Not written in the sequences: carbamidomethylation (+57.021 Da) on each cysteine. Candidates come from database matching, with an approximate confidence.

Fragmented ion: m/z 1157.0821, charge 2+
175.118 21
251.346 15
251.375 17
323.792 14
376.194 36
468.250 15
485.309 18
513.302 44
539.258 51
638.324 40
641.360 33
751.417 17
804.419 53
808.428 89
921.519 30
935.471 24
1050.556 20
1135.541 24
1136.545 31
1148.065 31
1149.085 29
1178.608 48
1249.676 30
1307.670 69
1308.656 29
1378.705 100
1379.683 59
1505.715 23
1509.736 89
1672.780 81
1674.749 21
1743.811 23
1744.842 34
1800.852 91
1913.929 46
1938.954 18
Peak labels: 175.12: y1 +R, 376.19: y4 +GGS, 539.26: y5 +Y, 638.32: y6 +V, 751.42: y7 +L, 808.43: y8 +G, 921.52: y9 +I, 1050.56: y10 +E, 1178.61: y11 +Q, 1307.67: y12 +E, 1378.71: y13 +A, 1509.74: y14 +M, 1672.78: y15 +Y, 1743.81: y16 +A, 1800.85: y17 +G, 1913.93: y18 +L, 513.30: b5, 641.36: b7 +GA, 804.42: b8 +Y, 935.47: b9 +M, 1135.54: b11 +AE, 1505.72: b14 +QEI, 485.31: a5, 1148.07: precursor-H2O++, 1136.55: b11 iso1
Rank 1: KAAELGAYMAEQEIGLVYGGSR
Confidence: 0.99
Intensity explained: 80%; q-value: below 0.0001; Taxon: Bacillus atrophaeus; Neutral mass: 2312.150 Da

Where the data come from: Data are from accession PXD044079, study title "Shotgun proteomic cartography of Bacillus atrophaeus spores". The specimen is from Bacillus atrophaeus ATCC 9372. Peptides were generated by digestion with trypsin. Instrument used: Q Exactive HF.